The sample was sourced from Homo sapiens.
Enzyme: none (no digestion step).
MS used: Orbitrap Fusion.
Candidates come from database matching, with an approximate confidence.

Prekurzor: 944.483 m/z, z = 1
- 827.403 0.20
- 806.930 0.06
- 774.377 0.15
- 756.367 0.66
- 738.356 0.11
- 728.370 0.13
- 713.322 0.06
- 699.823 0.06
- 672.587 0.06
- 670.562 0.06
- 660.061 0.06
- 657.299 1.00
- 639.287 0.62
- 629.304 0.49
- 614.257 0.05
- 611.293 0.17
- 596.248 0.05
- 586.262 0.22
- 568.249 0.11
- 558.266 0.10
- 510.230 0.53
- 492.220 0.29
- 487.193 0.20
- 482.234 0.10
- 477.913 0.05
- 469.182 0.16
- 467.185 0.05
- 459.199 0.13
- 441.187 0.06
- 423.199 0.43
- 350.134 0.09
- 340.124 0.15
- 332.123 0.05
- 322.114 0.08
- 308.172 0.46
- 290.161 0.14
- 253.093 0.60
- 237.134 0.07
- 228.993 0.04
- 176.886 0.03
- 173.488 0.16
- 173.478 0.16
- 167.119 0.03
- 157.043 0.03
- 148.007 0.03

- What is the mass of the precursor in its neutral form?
  M = (m/z − 1.00728) × 1 = 943.476 Da.

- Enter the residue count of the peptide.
  It has 9 residues.

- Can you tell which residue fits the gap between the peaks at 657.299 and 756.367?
  A residue mass of 99.068, that of valine (V), matches the observed gap of 99.068.

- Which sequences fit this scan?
  AVHDSFVAV - very strong, 99%

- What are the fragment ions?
  774.377 [y7], 308.172 [b3 +AVH], 423.199 [b4 +D], 510.230 [b5 +S], 657.299 [b6 +F], 756.367 [b7 +V], 827.403 [b8 +A], 492.220 [b5-H2O], 639.287 [b6-H2O], 738.356 [b7-H2O], 482.234 [a5], 629.304 [a6], 728.370 [a7], 237.134 [VH internal], 253.093 [HD internal], 322.114 [HDS-H2O internal], 332.123 [DSF-H2O internal], 340.124 [HDS internal], 350.134 [DSF internal], 487.193 [HDSF internal]

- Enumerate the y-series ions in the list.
  y7.

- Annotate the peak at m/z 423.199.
  The peak at m/z 423.199 is assigned to b4, which represents the first 4 residues (AVHD), charge 1+.